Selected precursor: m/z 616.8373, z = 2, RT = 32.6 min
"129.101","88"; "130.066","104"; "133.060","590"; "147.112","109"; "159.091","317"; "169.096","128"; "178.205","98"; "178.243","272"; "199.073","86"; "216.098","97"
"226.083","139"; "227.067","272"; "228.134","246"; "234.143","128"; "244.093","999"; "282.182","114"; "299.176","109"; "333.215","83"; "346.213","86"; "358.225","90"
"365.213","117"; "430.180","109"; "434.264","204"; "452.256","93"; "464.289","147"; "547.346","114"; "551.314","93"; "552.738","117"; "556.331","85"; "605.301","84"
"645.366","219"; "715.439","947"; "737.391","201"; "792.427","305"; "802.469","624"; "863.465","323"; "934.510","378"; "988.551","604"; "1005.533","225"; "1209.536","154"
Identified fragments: 147.11 y1; 346.21 y3; 645.37 y6; 792.43 y7; 863.47 y8; 934.51 y9; 1005.53 y10; 228.13 b3; 299.18 b4; 129.10 y1-H2O
First choice: AGVAAAFAEVQAK (firm)
Molecular formula: C55H89N15O17 | Explained intensity: 22% | Bonds covered: 7 of 12 | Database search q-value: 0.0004 | Stretches of unproven order: A1-V3, A8-V10, Q11-A12

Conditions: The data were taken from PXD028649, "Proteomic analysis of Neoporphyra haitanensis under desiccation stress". The sample originates from Pyropia haitanensis. Sample details: material: thalli; treatment: hydrated (control). Protease for the digest: trypsin. The mass spectrometer used was Orbitrap Fusion Lumos, with HCD as the fragmentation method.